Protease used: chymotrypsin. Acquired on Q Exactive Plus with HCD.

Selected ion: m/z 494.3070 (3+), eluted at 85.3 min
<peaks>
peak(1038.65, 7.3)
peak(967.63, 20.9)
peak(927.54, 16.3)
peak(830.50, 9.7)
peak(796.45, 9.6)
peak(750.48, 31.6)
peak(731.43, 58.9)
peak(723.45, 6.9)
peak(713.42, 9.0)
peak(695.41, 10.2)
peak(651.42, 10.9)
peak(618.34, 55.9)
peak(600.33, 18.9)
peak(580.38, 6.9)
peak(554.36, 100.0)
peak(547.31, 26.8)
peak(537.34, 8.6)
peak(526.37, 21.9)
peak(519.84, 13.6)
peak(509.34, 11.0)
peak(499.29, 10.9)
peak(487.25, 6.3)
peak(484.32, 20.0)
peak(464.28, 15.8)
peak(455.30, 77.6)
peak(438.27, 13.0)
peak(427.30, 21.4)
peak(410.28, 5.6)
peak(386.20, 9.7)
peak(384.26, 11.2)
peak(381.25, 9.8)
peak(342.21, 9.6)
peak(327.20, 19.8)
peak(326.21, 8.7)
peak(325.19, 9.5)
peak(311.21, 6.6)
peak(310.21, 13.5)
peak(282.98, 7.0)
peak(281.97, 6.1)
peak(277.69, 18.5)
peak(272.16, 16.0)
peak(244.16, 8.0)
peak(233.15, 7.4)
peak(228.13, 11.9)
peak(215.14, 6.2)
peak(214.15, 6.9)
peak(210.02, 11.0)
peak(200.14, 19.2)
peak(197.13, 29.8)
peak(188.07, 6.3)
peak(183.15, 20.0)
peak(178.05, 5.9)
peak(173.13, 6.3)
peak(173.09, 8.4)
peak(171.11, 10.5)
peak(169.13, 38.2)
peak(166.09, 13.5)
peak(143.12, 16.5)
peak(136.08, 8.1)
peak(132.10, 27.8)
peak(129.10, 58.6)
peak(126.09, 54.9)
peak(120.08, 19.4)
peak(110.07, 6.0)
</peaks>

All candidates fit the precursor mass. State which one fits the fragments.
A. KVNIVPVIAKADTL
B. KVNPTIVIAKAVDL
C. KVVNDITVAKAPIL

A

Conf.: 0.99
Explained peaks:
mz,ion
132.10,y1
169.13,int(VP-CO)
197.13,int(VP)
200.14,int(AK)
215.14,y2-H2O
228.13,int(NI)
233.15,y2
277.69,b5 2+
310.21,int(IVP)
325.19,b3-NH3
326.21,b6 2+
327.20,int(VNI)
342.21,b3
381.25,int(PVIA)
384.26,int(IAKA)
386.20,int(AKAD)
427.30,a4
438.27,b4-NH3
455.30,b4
464.28,y9 2+
509.34,int(PVIAK)
526.37,a5
537.34,b5-NH3
547.31,y5
554.36,b5
580.38,int(PVIAKA)
600.33,y6-H2O
618.34,y6
651.42,b6
713.42,y7-H2O
731.43,y7
750.48,b7
830.50,y8
927.54,y9